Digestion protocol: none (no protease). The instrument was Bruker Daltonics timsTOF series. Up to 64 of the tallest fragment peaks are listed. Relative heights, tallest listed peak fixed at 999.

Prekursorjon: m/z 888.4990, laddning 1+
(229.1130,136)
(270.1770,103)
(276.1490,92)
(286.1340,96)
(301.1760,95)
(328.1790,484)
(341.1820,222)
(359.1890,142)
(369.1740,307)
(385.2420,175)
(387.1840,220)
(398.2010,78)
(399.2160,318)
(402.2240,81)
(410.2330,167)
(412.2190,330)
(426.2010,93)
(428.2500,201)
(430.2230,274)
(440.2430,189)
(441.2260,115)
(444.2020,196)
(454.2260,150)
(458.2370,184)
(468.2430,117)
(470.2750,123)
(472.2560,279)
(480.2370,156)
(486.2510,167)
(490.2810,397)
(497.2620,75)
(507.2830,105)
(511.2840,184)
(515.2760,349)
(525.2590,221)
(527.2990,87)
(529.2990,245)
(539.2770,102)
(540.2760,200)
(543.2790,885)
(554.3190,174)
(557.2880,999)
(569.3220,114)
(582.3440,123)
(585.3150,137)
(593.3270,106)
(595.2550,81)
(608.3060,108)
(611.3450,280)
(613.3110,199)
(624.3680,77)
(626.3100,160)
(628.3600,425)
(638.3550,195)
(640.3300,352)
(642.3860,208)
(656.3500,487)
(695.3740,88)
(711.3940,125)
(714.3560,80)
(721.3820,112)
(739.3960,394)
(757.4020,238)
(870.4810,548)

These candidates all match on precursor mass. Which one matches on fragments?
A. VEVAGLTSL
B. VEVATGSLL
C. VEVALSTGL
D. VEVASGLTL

D
Matched fragment ions of the b and y series: 6 for A, 6 for B, 5 for C and 8 for D.

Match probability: 90%
Also possible: GIDLSGLTL, probability 5%
What each peak is under the best match:
- b2, 229.1130
- b3, 328.1790
- internal SGLT, 359.1890
- y4-H2O, 385.2420
- internal EVAS, 387.1840
- b4, 399.2160
- b5-H2O, 468.2430
- y5-H2O, 472.2560
- b5, 486.2510
- y5, 490.2810
- a6, 515.2760
- b6-H2O, 525.2590
- b6, 543.2790
- a7, 628.3600
- b7-H2O, 638.3550
- y7-H2O, 642.3860
- b7, 656.3500
- b8-H2O, 739.3960
- b8, 757.4020
- precursor-H2O, 870.4810